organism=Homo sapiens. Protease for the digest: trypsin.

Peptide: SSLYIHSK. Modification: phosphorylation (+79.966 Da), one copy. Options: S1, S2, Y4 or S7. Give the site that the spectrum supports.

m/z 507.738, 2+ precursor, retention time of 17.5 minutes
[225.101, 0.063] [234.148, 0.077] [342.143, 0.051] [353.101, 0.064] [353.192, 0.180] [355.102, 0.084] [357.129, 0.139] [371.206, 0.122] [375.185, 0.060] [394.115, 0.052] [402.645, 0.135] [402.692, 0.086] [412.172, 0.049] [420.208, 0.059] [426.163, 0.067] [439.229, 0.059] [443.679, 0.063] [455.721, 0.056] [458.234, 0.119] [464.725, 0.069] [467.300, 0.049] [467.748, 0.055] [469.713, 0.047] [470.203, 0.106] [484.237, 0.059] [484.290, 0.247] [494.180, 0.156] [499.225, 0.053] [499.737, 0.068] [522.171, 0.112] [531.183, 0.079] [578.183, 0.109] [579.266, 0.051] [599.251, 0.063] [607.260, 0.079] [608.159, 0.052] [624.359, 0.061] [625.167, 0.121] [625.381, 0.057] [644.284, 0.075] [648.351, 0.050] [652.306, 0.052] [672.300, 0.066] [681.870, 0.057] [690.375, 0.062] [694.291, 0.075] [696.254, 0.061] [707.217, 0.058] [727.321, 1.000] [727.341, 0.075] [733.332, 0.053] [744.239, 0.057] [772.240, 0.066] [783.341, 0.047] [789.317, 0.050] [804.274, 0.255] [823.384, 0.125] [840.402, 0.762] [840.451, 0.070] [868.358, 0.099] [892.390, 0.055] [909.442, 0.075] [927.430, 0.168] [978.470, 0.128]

The site of modification is Y4; the peptide is SSLY[Phospho]IHSK. There is a fit between y5 at 727.321 and y6 at 840.402 and Y4, and none between y5 at 727.321 and y6 at 840.402 and S2. For y5 at 727.321, y6 at 840.402 and y7 at 927.430, Y4 gives a match and placement on S1 gives none. Ion(s) y3 at 371.206, y4 at 484.290 and b4 at 531.183: match for Y4, no match for S7.

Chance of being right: 99%
Marked peaks: 727.321 y5; 840.402 y6; 484.290 y4; 353.192 y3-H2O; 927.430 y7; 494.180 internal Y[Phospho]IH; 823.384 y6-NH3; 371.206 y3; 470.203 internal LY[Phospho]I; 868.358 b7; 531.183 b4; 234.148 y2; 225.101 internal HS; 499.225 parent-NH3++